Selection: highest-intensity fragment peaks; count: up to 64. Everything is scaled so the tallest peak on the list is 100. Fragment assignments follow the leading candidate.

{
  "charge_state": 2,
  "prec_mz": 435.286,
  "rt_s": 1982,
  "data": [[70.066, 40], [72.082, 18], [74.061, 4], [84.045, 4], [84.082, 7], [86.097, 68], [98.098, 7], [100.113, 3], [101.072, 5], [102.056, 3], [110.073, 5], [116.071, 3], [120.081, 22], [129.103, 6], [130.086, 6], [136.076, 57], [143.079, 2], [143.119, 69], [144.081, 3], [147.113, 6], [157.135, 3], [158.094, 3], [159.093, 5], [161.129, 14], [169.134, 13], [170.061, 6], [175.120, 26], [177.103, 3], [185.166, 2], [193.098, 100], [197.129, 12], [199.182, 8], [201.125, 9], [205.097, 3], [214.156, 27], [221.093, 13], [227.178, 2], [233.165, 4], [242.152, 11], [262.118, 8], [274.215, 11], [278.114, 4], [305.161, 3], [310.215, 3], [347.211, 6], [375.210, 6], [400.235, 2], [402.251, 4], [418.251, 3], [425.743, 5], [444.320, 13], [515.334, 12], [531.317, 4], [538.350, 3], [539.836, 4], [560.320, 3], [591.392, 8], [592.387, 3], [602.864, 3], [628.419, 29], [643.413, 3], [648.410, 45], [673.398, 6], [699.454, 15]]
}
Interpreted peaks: 175.120 = y1; 402.251 = y3; 515.334 = y4; 628.419 = y5; 699.454 = y6; 242.152 = b2; 158.094 = y1-NH3; 143.119 = a1; 214.156 = a2; 72.082 = imm. V; 84.045 = imm. Q-NH3; 86.097 = imm. L/I; 101.072 = imm. Q
Sequence: (cam)-LALLQVR
Probability: 90%
Explained intensity: 36%
Backbone bonds with an ion: 5 of 6
Neutral mass: 868.557 Da

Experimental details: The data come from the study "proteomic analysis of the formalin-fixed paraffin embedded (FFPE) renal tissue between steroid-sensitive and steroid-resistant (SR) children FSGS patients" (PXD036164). The sample was obtained from Homo sapiens. Sample conditions: material: kidney biopsy, formalin-fixed paraffin-embedded; clinical group: focal segmental glomerulosclerosis (children). The peptides come from proteins digested with trypsin. Instrument: Q Exactive HF (fragmentation by HCD).